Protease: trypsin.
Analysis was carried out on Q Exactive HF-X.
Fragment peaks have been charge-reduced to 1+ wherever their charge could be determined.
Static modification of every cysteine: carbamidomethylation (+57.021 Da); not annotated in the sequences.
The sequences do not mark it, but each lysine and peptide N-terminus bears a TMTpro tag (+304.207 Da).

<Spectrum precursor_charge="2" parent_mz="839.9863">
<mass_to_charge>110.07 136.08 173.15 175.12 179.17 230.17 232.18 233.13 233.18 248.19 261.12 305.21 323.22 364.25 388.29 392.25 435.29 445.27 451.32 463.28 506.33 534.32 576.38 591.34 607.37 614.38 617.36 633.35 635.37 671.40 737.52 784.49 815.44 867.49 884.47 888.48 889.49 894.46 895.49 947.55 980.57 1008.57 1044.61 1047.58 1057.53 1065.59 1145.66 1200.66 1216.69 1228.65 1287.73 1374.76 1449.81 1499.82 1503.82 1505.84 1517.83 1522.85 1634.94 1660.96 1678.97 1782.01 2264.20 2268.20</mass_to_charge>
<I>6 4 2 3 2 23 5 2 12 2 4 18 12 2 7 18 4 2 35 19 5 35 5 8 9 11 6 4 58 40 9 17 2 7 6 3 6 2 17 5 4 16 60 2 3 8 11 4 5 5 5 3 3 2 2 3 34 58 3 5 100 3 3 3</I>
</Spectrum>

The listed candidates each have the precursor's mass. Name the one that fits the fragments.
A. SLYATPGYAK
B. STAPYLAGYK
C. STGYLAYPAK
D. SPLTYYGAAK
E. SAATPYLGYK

Chosen: E (SAATPYLGYK).

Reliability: confident
Fragment annotation:
mz,ion
1678.97,parent
1044.61,y6
635.37,b4
671.40,y3
534.32,b3
451.32,y1
463.28,b2
392.25,b1
305.21,cleaved tag
784.49,y4
895.49,b6
1008.57,b7
614.38,y2
1145.66,y7
607.37,a4
1065.59,b8
867.49,a6
617.36,b4-H2O
506.33,a3
1216.69,y8
1228.65,b9
947.55,y5
1287.73,y9
435.29,a2
980.57,a7
1200.66,a9
136.08,imm(Y)
261.12,int PY
364.25,a1
1047.58,b8-H2O
445.27,b2-H2O
233.13,int PY-CO